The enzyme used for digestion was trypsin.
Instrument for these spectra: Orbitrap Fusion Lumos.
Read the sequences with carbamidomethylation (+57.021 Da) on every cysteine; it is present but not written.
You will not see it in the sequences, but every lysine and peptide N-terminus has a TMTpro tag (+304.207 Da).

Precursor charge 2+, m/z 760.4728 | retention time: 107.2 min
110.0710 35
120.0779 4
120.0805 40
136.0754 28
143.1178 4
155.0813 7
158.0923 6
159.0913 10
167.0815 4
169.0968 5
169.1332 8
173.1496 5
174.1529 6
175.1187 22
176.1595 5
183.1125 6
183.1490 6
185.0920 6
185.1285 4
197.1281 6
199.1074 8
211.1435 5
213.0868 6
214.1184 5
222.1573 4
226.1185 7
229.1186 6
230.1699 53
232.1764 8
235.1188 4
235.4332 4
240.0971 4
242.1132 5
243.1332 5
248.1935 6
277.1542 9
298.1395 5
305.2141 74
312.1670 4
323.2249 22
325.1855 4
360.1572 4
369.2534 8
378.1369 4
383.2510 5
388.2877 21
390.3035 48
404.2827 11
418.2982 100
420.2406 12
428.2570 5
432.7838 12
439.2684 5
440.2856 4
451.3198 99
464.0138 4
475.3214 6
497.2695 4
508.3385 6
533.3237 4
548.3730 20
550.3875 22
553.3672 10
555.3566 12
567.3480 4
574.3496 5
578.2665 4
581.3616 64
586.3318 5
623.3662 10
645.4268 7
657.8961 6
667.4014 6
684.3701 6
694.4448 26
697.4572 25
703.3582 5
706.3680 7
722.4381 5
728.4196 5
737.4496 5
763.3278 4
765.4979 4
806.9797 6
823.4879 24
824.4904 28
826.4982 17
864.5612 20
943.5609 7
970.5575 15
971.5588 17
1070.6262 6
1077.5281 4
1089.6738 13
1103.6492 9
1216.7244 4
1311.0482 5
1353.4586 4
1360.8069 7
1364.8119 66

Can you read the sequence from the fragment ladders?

Precursor m/z = 760.4728, charge = 2+, neutral mass = 1518.931 Da.

Beginning at water plus a proton (19.018), read the y ions from the C-terminus:
y1 451.3198: +432.3020 = K(+304.21)
y2 550.3875: +99.0677 = V
y3 697.4572: +147.0697 = F
y4 826.4982: +129.0410 = E
Subtracting the last y ion from MH+: 693.44 = a stretch that the mass alone does not identify

b series | from N-terminus | start H+ (1.007):
b1 418.2982: +417.2909 = L/I with the terminal +304.21
b2 581.3616: +163.0634 = Y
b3 694.4448: +113.0832 = L/I
b4 823.4879: +129.0431 = E
b5 970.5575: +147.0696 = F
Gap between the last b ion and the whole peptide (MH+, less water): 531.37 = a gap that may be K(+304.21) + V (this step gives no order)

Sequence matched: LYIEFVK (theoretical mass 1518.931 Da). The masses do not tell L from I, so that choice is not read from the ladders.

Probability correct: 99%
Identified fragments: 120.08 is imm. F | 136.08 is imm. Y | 305.21 is whole tag | 390.30 is a1+ | 418.30 is b1+ | 451.32 is y1+ | 550.39 is y2+ | 553.37 is a2+ | 581.36 is b2+ | 694.44 is b3+ | 697.46 is y3+ | 823.49 is b4+ | 826.50 is y4+ | 970.56 is b5+ | 971.56 is b5+ 13C